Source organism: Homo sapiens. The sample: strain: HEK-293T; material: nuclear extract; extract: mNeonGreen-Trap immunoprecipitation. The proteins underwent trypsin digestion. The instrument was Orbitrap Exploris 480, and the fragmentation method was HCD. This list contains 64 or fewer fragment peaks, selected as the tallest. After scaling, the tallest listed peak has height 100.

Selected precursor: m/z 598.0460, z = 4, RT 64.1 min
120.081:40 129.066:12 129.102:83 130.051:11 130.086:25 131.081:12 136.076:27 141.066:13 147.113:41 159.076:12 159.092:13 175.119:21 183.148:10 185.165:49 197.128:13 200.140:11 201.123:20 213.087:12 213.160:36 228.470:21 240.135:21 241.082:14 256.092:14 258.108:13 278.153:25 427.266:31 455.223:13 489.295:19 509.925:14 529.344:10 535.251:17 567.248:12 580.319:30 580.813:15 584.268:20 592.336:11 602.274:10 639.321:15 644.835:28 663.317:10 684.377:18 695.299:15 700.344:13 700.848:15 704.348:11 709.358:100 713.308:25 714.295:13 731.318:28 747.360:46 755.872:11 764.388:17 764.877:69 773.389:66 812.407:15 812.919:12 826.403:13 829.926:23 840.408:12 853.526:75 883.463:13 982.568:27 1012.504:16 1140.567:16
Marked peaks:
| m/z | ion |
|---|---|
| 709.358 | y11²⁺ |
| 129.102 | y1-H2O |
| 764.877 | y12-NH3²⁺ |
| 773.389 | y12²⁺ |
| 147.113 | y1 |
| 580.319 | y9²⁺ |
| 644.835 | y10²⁺ |
| 731.318 | b6 |
| 278.153 | y2 |
| 713.308 | b6-H2O |
| 130.086 | y1-NH3 |
| 829.926 | y13²⁺ |
| 240.135 | b2-H2O |
| 584.268 | b5-H2O |
| 764.388 | y12-H2O²⁺ |
| 535.251 | y4 |
| 700.848 | y11-NH3²⁺ |
| 826.403 | b7-H2O |
| 258.108 | internal QE |
| 714.295 | b6-NH3 |
| 700.344 | y11-H2O²⁺ |
| 455.223 | b4-H2O |
| 602.274 | b5 |
| 663.317 | y5 |
Best candidate: EKTNEELQEELRNLQEQMK, probability 99%
Calculated mass: 2388.1591 Da | Precursor error: -1.8 ppm | Share of listed intensity explained: 48% | Backbone bonds with an ion: 10 of 18 | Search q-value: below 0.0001 | Protein match: Protein MCM10 homolog (MCM10, Q7L590) | Protein's organism: Homo sapiens | Order not shown by the fragments: E1-E5, L11-L14, E16-Q17